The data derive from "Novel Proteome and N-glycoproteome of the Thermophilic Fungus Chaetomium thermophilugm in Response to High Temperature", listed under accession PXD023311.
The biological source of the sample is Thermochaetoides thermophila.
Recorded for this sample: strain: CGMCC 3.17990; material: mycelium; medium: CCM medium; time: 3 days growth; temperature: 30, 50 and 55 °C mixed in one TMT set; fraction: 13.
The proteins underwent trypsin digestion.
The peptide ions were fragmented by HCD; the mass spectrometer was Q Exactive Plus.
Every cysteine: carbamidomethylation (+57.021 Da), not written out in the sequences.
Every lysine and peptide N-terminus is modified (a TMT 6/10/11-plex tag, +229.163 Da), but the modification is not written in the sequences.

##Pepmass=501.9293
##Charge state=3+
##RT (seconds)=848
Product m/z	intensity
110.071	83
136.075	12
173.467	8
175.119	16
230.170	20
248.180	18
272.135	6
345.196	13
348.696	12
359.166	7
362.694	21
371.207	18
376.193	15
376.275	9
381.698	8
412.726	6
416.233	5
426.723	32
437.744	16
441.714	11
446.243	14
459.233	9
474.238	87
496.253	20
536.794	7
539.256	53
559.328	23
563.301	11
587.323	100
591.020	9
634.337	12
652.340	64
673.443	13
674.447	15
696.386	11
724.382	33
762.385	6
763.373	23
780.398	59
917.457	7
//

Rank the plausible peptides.
DEIHQLYSNR
Probability: 99%

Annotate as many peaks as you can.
{"110.07": "Imm-H", "136.08": "Imm-Y", "175.12": "y(1)", "230.17": "whole tag", "272.14": "y(2)-NH3", "345.20": "b(1)", "359.17": "y(3)-NH3", "362.69": "b(4)²⁺", "376.19": "y(3)", "381.70": "y(6)-H2O²⁺", "426.72": "b(5)²⁺", "446.24": "a(2)", "459.23": "y(7)²⁺", "474.24": "b(2)", "496.25": "prec-NH3³⁺", "539.26": "y(4)", "559.33": "a(3)", "587.32": "b(3)", "652.34": "y(5)", "696.39": "a(4)", "724.38": "b(4)", "762.39": "y(6)-H2O", "763.37": "y(6)-NH3", "780.40": "y(6)", "917.46": "y(7)"}